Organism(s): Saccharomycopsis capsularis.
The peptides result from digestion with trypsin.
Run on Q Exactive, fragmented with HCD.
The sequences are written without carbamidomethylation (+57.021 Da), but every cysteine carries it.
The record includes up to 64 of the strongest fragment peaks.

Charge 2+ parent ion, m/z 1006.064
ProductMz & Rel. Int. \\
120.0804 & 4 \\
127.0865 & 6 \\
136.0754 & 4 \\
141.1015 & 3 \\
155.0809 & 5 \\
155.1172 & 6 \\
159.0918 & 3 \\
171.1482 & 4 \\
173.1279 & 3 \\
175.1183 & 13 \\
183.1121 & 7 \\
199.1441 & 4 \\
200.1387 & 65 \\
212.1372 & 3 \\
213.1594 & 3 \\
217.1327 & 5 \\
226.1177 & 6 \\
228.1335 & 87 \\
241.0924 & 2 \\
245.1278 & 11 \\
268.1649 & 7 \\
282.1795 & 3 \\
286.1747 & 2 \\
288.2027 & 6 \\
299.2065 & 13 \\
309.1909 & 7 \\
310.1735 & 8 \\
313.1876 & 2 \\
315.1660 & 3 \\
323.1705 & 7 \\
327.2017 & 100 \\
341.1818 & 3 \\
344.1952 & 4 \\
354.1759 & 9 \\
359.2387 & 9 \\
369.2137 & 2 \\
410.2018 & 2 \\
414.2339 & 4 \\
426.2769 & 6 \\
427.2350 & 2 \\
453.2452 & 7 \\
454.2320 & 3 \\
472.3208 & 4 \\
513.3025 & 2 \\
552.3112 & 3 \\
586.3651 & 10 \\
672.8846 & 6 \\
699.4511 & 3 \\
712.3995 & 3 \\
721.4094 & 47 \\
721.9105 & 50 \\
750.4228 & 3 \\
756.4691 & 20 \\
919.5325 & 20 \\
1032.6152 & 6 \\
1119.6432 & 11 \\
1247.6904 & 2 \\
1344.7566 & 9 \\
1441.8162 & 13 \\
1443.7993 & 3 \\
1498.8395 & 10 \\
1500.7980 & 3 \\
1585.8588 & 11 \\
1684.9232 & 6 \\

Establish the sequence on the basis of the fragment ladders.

Taking the precursor at m/z 1006.064 with its charge of 2+, we get a neutral mass of 2010.113 Da.

Series: y; read from: C-terminus; start: water plus a proton (19.018):
y1 175.1183: +156.1005 = R
y2 288.2027: +113.0844 = L/I
y3 359.2387: +71.0360 = A
y4 472.3208: +113.0821 = L/I
y5 586.3651: +114.0443 = N
y6 699.4511: +113.0860 = L/I
y7 756.4691: +57.0180 = G
y8 919.5325: +163.0634 = Y
y9 1032.6152: +113.0827 = L/I
y10 1119.6432: +87.0280 = S
y11 1247.6904: +128.0472 = Q
y12 1344.7566: +97.0662 = P
y13 1441.8162: +97.0596 = P
y14 1498.8395: +57.0233 = G
y15 1585.8588: +87.0193 = S
y16 1684.9232: +99.0644 = V
Going from the last y ion to the whole peptide (MH+): 326.20 = unidentified residues

We read the b series from the N-terminus, starting from a proton (1.007):
b2 228.1335: +227.1262 = perhaps A + R, or L/I + N, or Q + V (order unknown)
b3 327.2017: +99.0682 = V
b4 426.2769: +99.0752 = V
b5 513.3025: +87.0256 = S

These singly charged ions give only part of the sequence: <227.1262>VVSGPPQSLYGLNLALR. I and L are not distinguished.

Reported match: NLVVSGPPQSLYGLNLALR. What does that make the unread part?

NL accounts for the 227.1262 gap (calc. 227.127).
Peptide mass: 2010.126 Da (calculated).

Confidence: firm
Fragment annotation: 127.0865: internal GP-CO; 136.0754: Y immonium; 155.0809: internal GP; 171.1482: internal VV-CO; 175.1183: y1; 199.1441: internal VV; 200.1387: a2; 213.1594: internal LV; 226.1177: internal PQ; 228.1335: b2; 268.1649: internal VVS-H2O; 286.1747: internal VVS; 288.2027: y2; 299.2065: a3; 309.1909: b3-H2O; 310.1735: b3-NH3; 323.1705: internal PPQ; 327.2017: b3; 341.1818: internal VSGP; 359.2387: y3; 410.2018: internal PPQS; 426.2769: b4; 472.3208: y4; 513.3025: b5; 552.3112: b6-H2O; 586.3651: y5; 672.8846: y12 2+; 699.4511: y6; 712.3995: y13-H2O 2+; 721.4094: y13 2+; 721.9105: y13 2+ M+1; 756.4691: y7; 919.5325: y8; 1032.6152: y9; 1119.6432: y10; 1247.6904: y11; 1344.7566: y12; 1441.8162: y13; 1498.8395: y14; 1585.8588: y15; 1684.9232: y16